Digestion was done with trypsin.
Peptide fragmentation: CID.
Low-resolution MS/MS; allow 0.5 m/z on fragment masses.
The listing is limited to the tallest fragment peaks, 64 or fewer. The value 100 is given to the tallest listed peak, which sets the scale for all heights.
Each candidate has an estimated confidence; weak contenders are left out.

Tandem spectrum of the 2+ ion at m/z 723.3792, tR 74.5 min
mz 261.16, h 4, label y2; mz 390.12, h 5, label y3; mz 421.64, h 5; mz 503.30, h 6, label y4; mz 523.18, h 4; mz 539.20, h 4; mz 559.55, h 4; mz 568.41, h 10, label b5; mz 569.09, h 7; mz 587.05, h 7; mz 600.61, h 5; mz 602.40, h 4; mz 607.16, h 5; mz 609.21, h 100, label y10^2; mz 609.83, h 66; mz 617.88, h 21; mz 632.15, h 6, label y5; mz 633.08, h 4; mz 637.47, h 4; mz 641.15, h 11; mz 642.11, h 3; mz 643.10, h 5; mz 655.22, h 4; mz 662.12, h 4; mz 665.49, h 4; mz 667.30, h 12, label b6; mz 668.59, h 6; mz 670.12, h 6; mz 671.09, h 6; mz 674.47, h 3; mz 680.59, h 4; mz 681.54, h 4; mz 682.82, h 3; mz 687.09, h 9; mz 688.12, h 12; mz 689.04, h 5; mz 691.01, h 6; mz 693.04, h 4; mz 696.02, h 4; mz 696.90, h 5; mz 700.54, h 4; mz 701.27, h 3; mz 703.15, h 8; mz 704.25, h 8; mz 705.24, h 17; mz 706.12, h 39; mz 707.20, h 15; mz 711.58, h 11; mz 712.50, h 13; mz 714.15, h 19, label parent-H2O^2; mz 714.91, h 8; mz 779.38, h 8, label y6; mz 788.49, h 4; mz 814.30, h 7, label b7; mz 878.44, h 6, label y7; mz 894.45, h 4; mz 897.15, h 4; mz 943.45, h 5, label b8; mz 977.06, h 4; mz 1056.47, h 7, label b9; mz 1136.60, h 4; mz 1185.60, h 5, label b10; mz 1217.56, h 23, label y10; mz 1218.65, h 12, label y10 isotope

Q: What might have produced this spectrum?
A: DIPIEVFELENK
Confidence: very high, 99%
Next best: none

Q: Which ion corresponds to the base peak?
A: Peak m/z 609.21 -> y10^2: the last 10 residues (PIEVFELENK), charge 2+.